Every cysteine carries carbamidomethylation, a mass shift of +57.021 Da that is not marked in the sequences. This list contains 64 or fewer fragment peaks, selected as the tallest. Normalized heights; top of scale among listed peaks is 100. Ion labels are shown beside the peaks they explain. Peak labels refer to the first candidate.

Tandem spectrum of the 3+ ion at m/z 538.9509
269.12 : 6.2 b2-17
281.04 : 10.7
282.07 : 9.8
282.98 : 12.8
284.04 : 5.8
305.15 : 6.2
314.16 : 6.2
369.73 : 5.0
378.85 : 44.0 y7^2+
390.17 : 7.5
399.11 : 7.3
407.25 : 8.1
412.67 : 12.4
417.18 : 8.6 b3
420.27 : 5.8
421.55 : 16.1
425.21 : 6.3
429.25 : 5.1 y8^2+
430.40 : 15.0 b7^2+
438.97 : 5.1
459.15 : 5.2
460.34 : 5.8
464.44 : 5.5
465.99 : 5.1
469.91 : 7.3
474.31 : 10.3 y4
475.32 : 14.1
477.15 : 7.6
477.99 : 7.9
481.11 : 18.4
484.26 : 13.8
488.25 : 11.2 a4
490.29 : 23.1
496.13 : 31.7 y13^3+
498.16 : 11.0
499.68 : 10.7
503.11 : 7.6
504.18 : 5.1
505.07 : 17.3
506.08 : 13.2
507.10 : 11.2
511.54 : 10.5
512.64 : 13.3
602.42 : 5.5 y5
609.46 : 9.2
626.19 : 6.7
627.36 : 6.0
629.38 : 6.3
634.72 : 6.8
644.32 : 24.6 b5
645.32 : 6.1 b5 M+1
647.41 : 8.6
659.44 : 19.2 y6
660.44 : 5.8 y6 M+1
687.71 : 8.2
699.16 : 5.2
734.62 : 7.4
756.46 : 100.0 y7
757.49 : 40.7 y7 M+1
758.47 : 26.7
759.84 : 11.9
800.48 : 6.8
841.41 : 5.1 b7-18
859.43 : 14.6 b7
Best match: ERMVQNTPGKRVAE (almost certain)
Formula: C66H115N23O22S
Precursor mass error: +0.1 ppm
Intensity explained: 44%
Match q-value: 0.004
From protein: Homoisocitrate dehydrogenase (lys12, O14104)
Observed mass: 1613.831 Da
Order not shown by the fragments: R2-M3, V4-Q5, R11-E14

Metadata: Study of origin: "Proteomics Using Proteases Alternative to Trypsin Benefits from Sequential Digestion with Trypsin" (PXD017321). Sample from Schizosaccharomyces pombe OY26. Conditions of this sample: strain: oy26; material: whole cell lysate; extract: in-gel digest with GluC. Protease: Glu-C. Tandem mass spectra were obtained on LTQ Orbitrap Elite by means of CID fragmentation. Expect fragment mass errors of up to 0.5 m/z.